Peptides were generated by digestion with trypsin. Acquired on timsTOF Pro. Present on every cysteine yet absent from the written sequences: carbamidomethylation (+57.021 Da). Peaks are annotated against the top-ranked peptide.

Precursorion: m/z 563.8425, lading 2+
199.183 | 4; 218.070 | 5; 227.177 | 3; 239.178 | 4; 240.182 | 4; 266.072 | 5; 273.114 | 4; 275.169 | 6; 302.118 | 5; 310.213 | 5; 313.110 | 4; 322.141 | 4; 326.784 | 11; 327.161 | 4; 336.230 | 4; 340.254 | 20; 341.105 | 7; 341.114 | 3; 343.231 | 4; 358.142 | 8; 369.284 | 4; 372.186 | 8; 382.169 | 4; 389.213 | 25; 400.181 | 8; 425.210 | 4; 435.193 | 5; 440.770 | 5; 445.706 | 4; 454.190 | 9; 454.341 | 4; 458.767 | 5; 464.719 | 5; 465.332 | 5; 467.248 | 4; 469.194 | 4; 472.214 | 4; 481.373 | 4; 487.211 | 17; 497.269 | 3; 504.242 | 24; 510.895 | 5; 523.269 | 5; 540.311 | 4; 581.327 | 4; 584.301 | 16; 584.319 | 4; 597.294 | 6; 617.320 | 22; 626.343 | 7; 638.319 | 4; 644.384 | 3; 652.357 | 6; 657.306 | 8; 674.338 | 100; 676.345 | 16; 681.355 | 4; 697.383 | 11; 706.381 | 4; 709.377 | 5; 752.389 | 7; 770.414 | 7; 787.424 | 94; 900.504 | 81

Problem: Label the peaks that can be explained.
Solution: y3 +AGK 275.17 | y4 +N 389.21 | y5 +D 504.24 | y6 +L 617.32 | y7 +G 674.34 | y8 +L 787.42 | y9 +L 900.50 | b2 +IL 227.18 | b3 +L 340.25 | y4-NH3 372.19 | y5-NH3 487.21 | y7-NH3 657.31 | y8-NH3 770.41 | a2 199.18 | internal GLDN 400.18

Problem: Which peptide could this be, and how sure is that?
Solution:
* ILLLGLDNAGK 0.99